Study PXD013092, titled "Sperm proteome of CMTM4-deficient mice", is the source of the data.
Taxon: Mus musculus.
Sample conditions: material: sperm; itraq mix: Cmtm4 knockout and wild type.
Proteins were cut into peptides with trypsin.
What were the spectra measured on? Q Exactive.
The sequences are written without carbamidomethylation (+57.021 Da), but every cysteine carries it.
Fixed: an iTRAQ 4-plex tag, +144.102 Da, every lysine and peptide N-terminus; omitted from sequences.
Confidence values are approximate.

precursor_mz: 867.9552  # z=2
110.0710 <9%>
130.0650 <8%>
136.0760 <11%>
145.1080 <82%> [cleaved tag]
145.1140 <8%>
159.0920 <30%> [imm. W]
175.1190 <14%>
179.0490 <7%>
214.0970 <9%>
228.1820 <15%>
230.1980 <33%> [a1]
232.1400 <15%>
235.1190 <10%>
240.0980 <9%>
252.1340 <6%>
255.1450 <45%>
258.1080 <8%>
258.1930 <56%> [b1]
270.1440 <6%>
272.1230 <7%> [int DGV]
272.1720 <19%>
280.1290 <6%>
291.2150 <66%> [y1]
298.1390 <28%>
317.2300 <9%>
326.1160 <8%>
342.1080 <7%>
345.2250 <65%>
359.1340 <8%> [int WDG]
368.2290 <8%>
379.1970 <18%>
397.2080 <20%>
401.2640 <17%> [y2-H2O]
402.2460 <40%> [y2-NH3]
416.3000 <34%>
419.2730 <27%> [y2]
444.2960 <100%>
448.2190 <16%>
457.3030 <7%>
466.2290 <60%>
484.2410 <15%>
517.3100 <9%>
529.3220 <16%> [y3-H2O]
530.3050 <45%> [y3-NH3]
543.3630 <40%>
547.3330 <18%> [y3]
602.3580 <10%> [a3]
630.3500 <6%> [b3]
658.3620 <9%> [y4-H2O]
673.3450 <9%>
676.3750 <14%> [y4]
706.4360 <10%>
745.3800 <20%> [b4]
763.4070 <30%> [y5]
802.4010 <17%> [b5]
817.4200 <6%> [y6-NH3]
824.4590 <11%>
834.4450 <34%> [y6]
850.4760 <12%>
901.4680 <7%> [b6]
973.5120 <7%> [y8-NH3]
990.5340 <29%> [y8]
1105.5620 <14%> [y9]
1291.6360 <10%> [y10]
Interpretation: LWWDGVASEQQK
Estimated confidence: 0.99
Close rivals: none close
Modifications: only the fixed ones
Molecular formula: C74[13C]6H119N19[15N]2O22
Calculated monoisotopic mass: 1733.8981 Da
Explained intensity: 49%
Cleavages seen: 11 of 11
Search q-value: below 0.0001
From protein: Epididymis-specific alpha-mannosidase (Man2b2, O54782)
Position in protein: 82-93